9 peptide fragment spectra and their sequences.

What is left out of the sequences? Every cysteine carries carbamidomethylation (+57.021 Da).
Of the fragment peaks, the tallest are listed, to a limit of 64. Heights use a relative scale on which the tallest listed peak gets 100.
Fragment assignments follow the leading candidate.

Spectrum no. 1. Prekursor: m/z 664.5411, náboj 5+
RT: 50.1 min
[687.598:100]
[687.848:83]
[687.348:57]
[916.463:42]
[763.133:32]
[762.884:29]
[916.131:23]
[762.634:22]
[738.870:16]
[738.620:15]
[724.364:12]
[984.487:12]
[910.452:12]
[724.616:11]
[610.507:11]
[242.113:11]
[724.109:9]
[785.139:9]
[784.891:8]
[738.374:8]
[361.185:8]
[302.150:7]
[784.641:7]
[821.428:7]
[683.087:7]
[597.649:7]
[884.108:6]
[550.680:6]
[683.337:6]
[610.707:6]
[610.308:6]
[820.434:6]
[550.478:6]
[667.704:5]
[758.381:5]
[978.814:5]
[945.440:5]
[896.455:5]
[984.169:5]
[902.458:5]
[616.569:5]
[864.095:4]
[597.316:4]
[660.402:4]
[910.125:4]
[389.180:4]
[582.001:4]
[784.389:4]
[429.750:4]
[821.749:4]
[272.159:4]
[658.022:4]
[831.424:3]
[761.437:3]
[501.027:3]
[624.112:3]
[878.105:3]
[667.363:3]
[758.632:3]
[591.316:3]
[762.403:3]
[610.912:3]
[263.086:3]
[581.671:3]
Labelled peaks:
b3: 272.159
y7++: 429.750
y14+++: 581.671
y14+++ isotope: 582.001
y26^5: 610.308
y26^5 isotope: 610.507
y26^5 2nd isotope: 610.707
y26^5 3rd isotope: 610.912
y16+++: 667.363
y6: 761.437
y20+++: 821.749
y23+++: 916.131
y23+++ isotope: 916.463
y25+++: 984.169
Suggested sequence: LASPGFPGEYANDQERRWTLTAPPGYRLR
ID confidence: highly likely

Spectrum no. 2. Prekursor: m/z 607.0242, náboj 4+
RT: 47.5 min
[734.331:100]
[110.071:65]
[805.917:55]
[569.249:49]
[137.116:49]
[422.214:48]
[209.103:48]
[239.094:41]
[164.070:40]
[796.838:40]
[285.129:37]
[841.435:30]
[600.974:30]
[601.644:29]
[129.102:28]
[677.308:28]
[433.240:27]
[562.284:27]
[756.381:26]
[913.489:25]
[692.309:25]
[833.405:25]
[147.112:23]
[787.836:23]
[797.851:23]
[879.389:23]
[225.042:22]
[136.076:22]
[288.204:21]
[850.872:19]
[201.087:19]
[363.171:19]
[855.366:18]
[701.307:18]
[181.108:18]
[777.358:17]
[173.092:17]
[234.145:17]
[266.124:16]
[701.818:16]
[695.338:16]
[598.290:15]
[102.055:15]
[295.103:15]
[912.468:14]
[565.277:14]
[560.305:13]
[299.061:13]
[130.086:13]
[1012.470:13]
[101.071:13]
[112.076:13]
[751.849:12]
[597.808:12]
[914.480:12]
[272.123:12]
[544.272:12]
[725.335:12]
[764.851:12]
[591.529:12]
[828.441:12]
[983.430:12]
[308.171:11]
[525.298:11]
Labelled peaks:
immonium Q: 101.071
immonium E: 102.055
immonium H: 110.071
y1-H2O: 129.102
y1-NH3: 130.086
immonium Y: 136.076
y1: 147.112
y3-NH3++: 173.092
y2: 234.145
b2: 266.124
internal VGD: 272.123
b4: 422.214
y4: 433.240
y5-H2O: 544.272
y5: 562.284
y6: 677.308
y7: 734.331
b14-NH3++: 787.836
y8: 833.405
b9-H2O: 879.389
Suggested sequence: HQGVMVGMGQKDCYVGDEAQSK as its M+1 isotope
ID confidence: highly likely
Competing matches: HQGVMVGMGQ[+0.9840]KDCYVGDEAQSK [less likely]
The 1 Da shift has two readings: isotope or deamidation.

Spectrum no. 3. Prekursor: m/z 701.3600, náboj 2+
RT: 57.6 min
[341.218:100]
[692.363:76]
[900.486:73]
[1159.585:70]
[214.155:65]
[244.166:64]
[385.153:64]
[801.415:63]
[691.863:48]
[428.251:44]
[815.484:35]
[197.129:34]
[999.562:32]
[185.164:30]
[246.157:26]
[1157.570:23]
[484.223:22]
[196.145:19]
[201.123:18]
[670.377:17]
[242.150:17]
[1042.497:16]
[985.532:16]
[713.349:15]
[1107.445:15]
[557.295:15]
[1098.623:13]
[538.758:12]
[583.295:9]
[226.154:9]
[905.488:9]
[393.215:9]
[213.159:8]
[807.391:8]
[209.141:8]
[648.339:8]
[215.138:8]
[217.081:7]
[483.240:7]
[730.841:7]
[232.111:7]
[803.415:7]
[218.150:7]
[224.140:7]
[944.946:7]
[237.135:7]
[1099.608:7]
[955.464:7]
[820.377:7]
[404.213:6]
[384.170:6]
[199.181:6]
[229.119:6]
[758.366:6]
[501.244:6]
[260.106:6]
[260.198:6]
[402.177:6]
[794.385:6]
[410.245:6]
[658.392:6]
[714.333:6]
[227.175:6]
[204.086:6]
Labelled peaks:
a2: 214.155
internal ES: 217.081
b2-H2O: 224.140
y2-H2O: 226.154
internal CV-CO: 232.111
b2: 242.150
y2: 244.166
internal CV: 260.106
y3: 341.218
b3-H2O: 384.170
b3-NH3: 385.153
b3: 402.177
y4: 428.251
b4-H2O: 483.240
b4-NH3: 484.223
b4: 501.244
y5: 557.295
b5-NH3: 583.295
y6: 670.377
precursor-H2O++: 691.863
precursor-H2O++ isotope: 692.363
b6-H2O: 713.349
b6-NH3: 714.333
y7: 801.415
y8: 900.486
y9: 999.562
b9-H2O: 1042.497
b10: 1157.570
y10: 1159.585
Suggested sequence: QICVVMLESPPK as its M+1 isotope
ID confidence: highly likely

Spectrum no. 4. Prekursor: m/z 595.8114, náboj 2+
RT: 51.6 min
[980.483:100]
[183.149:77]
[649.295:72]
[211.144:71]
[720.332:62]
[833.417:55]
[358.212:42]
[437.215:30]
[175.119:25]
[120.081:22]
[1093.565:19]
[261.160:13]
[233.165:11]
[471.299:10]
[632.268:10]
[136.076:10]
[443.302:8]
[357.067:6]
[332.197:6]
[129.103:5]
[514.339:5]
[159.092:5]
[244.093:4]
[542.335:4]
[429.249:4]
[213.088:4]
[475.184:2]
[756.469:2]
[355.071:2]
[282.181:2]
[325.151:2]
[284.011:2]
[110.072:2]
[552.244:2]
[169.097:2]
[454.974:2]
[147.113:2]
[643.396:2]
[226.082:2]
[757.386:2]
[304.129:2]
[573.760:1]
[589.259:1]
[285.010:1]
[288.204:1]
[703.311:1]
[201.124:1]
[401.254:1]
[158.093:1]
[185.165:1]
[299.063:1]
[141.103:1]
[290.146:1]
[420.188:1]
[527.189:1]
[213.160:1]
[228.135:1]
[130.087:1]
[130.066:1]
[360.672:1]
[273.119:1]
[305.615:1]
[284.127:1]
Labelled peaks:
immonium F: 120.081
internal AP-CO: 141.103
y1-NH3: 158.093
internal AP: 169.097
y1: 175.119
a2: 183.149
b2: 211.144
internal PD: 213.088
internal LF-CO: 233.165
internal LF: 261.160
y2-NH3: 273.119
internal LAP: 282.181
internal APD: 284.127
y2: 290.146
y5++: 325.151
internal FLA: 332.197
b3: 358.212
y6++: 360.672
y3-NH3: 420.188
internal FLAP: 429.249
y3: 437.215
a4: 443.302
b4: 471.299
internal PDFD: 475.184
a5: 514.339
b5: 542.335
y4: 552.244
y5-NH3: 632.268
y5: 649.295
y6-NH3: 703.311
y6: 720.332
y7: 833.417
y8: 980.483
y9: 1093.565
Suggested sequence: PLFLAPDFDR
ID confidence: highly likely

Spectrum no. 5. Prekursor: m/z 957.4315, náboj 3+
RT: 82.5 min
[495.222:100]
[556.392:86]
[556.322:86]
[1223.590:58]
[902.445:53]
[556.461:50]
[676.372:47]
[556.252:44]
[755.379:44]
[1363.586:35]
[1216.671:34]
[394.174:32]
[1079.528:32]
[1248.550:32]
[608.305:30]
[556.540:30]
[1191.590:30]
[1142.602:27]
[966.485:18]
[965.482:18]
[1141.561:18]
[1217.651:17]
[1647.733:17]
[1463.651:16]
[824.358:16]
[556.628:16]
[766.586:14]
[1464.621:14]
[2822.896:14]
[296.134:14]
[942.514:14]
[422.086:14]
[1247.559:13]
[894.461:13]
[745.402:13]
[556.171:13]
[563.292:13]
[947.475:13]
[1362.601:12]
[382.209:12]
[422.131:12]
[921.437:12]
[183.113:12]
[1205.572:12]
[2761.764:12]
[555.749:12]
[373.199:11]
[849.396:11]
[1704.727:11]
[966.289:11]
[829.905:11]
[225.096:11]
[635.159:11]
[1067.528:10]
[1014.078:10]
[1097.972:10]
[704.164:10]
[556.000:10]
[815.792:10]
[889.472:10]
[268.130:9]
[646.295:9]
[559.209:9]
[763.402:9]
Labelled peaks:
b2: 225.096
b3: 296.134
b8-H2O++: 373.199
b8++: 382.209
y3: 394.174
y4: 495.222
b6: 563.292
y5: 608.305
b7: 676.372
b8-H2O: 745.402
y6: 755.379
b8: 763.402
y14++: 824.358
b9: 894.461
y7: 902.445
b10-H2O: 947.475
b10: 965.482
b10 isotope: 966.485
b11: 1079.528
y20++: 1097.972
b13-H2O: 1205.572
b13: 1223.590
y10: 1247.559
y11: 1362.601
y12: 1463.651
y14: 1647.733
y15: 1704.727
Suggested sequence: HSAPGLLSMANSGPSTN[+0.9840]GCQFFITCSK
ID confidence: highly likely

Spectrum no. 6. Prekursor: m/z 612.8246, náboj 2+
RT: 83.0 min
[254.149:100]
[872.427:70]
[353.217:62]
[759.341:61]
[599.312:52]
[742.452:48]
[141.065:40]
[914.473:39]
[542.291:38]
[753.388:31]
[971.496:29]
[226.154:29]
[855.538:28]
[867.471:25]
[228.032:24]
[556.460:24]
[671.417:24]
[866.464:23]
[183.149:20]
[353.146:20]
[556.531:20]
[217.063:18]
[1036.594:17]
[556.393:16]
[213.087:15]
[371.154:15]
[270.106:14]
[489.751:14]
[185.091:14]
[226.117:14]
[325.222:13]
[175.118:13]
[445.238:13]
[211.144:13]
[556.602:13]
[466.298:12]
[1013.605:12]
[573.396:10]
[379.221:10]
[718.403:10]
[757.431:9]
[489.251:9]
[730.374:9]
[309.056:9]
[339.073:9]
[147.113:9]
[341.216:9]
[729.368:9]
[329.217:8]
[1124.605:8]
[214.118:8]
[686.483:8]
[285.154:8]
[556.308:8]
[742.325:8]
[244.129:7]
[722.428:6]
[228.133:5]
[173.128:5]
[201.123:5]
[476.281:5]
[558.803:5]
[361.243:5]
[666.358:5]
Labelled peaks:
b1: 141.065
y1: 147.113
a2: 226.154
b2: 254.149
a3: 325.222
b3: 353.217
y5: 445.238
b4: 466.298
y6: 542.291
y7: 599.312
y8: 759.341
y9: 872.427
y10: 971.496
Suggested sequence: [+43.0058]-PLVLCGPPGSGK
ID confidence: almost certain

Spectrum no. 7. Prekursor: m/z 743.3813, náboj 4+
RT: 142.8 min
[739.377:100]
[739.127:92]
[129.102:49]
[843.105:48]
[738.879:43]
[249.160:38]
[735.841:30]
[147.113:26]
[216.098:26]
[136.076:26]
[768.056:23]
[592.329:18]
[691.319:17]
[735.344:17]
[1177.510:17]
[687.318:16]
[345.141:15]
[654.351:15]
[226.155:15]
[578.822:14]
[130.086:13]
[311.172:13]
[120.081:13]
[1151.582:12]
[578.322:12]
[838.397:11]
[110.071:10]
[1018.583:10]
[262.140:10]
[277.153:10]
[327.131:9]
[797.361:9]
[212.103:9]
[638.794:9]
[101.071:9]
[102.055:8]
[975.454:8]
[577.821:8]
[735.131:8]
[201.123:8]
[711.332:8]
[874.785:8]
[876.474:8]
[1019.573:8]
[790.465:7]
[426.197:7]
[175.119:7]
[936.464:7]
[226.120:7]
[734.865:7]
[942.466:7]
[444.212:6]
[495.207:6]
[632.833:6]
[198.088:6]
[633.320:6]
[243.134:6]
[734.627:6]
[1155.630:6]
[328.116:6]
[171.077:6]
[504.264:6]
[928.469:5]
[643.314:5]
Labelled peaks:
a1: 101.071
immonium E: 102.055
immonium H: 110.071
immonium F: 120.081
y1-H2O: 129.102
y1-NH3: 130.086
y1: 147.113
b2-H2O: 198.088
b2: 216.098
internal PK: 226.155
y2: 262.140
b3-H2O: 327.131
b3-NH3: 328.116
b3: 345.141
b4-H2O: 426.197
b4: 444.212
y15+++: 592.329
b12-NH3++: 638.794
y17+++: 654.351
b13-NH3++: 687.318
precursor-H2O++++: 738.879
precursor-NH3++++: 739.127
precursor-NH3++++ isotope: 739.377
y20+++: 768.056
y22+++: 843.105
y20++: 1151.582
Suggested sequence: QSEVPKPEDGEPPRRHEQFIPIAADK
ID confidence: highly likely

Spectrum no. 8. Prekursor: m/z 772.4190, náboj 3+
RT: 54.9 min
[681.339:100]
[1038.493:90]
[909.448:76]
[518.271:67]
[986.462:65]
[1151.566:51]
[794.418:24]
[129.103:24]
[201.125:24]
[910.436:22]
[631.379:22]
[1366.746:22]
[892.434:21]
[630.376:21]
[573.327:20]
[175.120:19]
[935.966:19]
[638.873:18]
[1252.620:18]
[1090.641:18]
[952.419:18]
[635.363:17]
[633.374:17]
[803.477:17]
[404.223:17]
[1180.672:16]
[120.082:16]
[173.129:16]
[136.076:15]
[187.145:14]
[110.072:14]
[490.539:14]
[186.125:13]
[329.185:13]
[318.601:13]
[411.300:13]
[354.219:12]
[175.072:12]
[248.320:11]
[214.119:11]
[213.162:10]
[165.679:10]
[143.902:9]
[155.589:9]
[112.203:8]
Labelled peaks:
immonium H: 110.072
immonium Y: 136.076
internal LS-CO: 173.129
y1: 175.120
b2: 186.125
internal LS: 201.125
internal NV: 214.119
internal QLS: 329.185
y4: 404.223
y5: 518.271
b11-H2O++: 573.327
b6: 635.363
b12++: 638.873
y6: 681.339
y7: 794.418
y8: 909.448
y9: 1038.493
y10: 1151.566
y11: 1252.620
Suggested sequence: GKNVVHQLSVTLEDLYNGATR as its M+1 isotope
ID confidence: highly likely

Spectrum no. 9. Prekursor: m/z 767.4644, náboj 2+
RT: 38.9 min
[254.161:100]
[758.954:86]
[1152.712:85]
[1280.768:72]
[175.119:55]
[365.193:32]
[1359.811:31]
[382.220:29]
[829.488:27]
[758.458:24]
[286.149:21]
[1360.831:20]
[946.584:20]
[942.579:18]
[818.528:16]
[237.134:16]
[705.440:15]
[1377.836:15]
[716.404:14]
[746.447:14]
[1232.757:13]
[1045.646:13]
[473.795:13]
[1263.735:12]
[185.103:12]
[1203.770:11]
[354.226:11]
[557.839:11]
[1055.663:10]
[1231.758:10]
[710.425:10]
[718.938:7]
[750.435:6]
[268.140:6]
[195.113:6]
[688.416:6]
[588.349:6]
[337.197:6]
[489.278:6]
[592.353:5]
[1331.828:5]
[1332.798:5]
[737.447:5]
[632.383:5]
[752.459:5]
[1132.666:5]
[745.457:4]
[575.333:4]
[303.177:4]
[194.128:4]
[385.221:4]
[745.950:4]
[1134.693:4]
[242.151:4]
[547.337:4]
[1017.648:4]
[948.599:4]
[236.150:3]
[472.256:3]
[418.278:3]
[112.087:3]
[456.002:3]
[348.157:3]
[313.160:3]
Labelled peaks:
immonium R-NH3: 112.087
y1: 175.119
b2-H2O: 236.150
b2-NH3: 237.134
internal LQ: 242.151
b2: 254.161
y2-NH3: 286.149
y2: 303.177
a3: 354.226
b3-NH3: 365.193
b3: 382.220
y3-NH3: 385.221
y4-NH3: 472.256
b8++: 473.795
y4: 489.278
b10-H2O++: 557.839
b5-NH3: 575.333
y5: 588.349
b5: 592.353
b6-NH3: 688.416
b6: 705.440
y12-NH3++: 710.425
y6: 716.404
y12++: 718.938
precursor-H2O++: 758.458
precursor-NH3++: 758.954
b7: 818.528
y7: 829.488
y8: 942.579
b8: 946.584
b9: 1045.646
y9: 1055.663
y10-H2O: 1134.693
y10: 1152.712
b11: 1231.758
b11 isotope: 1232.757
y11-NH3: 1263.735
y11: 1280.768
b12: 1359.811
Suggested sequence: PRQPLLLQVSVQR
ID confidence: almost certain

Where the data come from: Taxon: Homo sapiens. Digestion enzyme: trypsin. Peptide fragmentation: HCD.